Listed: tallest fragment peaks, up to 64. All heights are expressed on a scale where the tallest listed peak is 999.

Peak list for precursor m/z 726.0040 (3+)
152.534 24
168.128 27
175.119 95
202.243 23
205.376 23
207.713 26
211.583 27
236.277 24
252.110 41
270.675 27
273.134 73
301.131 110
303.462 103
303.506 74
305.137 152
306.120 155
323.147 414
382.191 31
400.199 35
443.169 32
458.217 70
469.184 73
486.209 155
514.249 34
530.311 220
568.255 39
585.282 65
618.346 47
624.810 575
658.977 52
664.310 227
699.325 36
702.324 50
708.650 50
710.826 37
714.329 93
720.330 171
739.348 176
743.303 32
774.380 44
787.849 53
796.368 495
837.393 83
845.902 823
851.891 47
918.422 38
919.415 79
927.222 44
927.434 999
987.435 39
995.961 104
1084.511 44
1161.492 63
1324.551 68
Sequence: ANHYVNGGDFGNREDQINR (99%)
Chemical formula: C90H134N32O32
Monoisotopic mass: 2174.9842 Da
Error: +2.7 ppm
Matched intensity: 84%
Bonds covered: 10 of 18
Precursor neutral mass: 2174.990 Da
Order not fixed by the main ion series: A1-N2, G8-D9, F10-R13, E14-D15, Q16-N18
Fragment assignments:
152.534 24 none
168.128 27 none
175.119 95 y1
202.243 23 none
205.376 23 none
207.713 26 none
211.583 27 none
236.277 24 none
252.110 41 internal NH
270.675 27 none
273.134 73 internal HY-CO
301.131 110 internal HY
303.462 103 none
303.506 74 none
305.137 152 b3-H2O
306.120 155 b3-NH3
323.147 414 b3
382.191 31 none
400.199 35 internal HYV
443.169 32 none
458.217 70 a4
469.184 73 b4-NH3
486.209 155 b4
514.249 34 y8-NH3^2
530.311 220 y4
568.255 39 b5-NH3
585.282 65 b5
618.346 47 none
624.810 575 y10^2
658.977 52 none
664.310 227 y17^3
699.325 36 b6
702.324 50 y12-NH3^2
708.650 50 none
710.826 37 y12^2
714.329 93 none
720.330 171 precursor-NH3^3
739.348 176 y13^2
743.303 32 none
774.380 44 y6
787.849 53 y14-NH3^2
796.368 495 y14^2
837.393 83 y15-NH3^2
845.902 823 y15^2
851.891 47 none
918.422 38 y16-H2O^2
919.415 79 none
927.222 44 none
927.434 999 y16^2
987.435 39 none
995.961 104 y17^2
1084.511 44 y9-NH3
1161.492 63 none
1324.551 68 none

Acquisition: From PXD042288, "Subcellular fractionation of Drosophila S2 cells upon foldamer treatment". Sample source (organism): Drosophila melanogaster. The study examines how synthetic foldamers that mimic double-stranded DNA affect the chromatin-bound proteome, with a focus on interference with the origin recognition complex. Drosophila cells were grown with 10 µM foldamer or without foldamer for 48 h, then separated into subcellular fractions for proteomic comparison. Recorded for this sample: material: cultured cells; medium: Schneider's Drosophila medium; time: 48 h. The peptides result from digestion with trypsin. MS2 spectra: HCD, acquired on Q Exactive HF.